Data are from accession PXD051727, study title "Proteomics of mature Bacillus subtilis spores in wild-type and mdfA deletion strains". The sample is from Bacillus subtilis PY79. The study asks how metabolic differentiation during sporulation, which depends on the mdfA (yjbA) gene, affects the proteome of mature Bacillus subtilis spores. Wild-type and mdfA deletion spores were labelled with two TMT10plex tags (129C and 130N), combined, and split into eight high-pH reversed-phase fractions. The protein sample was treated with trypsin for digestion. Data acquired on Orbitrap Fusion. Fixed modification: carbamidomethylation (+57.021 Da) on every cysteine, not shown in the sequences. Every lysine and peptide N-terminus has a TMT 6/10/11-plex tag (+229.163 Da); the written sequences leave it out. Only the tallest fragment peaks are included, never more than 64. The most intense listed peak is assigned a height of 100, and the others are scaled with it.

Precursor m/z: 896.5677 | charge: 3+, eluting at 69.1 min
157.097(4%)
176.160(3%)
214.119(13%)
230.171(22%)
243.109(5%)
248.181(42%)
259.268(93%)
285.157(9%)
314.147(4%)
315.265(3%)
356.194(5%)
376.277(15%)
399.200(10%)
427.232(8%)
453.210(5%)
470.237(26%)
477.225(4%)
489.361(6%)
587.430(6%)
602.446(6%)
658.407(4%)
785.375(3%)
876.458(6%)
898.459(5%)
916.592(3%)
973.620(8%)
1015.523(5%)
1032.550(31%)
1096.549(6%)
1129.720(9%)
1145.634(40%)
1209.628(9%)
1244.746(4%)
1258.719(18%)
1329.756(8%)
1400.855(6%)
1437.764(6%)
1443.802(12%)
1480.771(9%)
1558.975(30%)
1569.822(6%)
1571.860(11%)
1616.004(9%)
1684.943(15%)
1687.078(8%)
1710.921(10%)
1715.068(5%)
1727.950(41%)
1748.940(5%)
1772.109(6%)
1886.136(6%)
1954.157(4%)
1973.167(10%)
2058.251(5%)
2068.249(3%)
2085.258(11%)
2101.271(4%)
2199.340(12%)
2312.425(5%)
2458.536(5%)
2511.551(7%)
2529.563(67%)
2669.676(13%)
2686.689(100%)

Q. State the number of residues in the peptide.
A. 17 residues long.

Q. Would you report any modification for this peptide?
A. Yes, list deamidation on N8.

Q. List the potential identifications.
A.
- KLSEGIKN[Deamidated]GVGNSILIK, probability 0.98

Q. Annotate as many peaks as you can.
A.
- b8, 1558.975
- intact tag, 230.171
- y1, 376.277
- b15, 2199.340
- b13, 1973.167
- y9, 1129.720
- b9, 1616.004
- b5, 973.620
- a10, 1687.078
- b11, 1772.109
- y3, 602.446
- y2, 489.361
- b12, 1886.136
- b1, 587.430
- b16, 2312.425
- b10, 1715.068
- y16, 2101.271
- y10, 1244.746
- b4, 916.592
- b14-18, 2068.249

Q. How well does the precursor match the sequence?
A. Expected m/z 896.5662; deviation +1.7 ppm.

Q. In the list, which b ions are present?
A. b1, b4, b5, b8, b9, b10, b11, b12, b13, b15 and b16.

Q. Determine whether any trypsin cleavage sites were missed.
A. Yes, 2: after K1 and K7.

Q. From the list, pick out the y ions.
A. y1, y2, y3, y9, y10 and y16.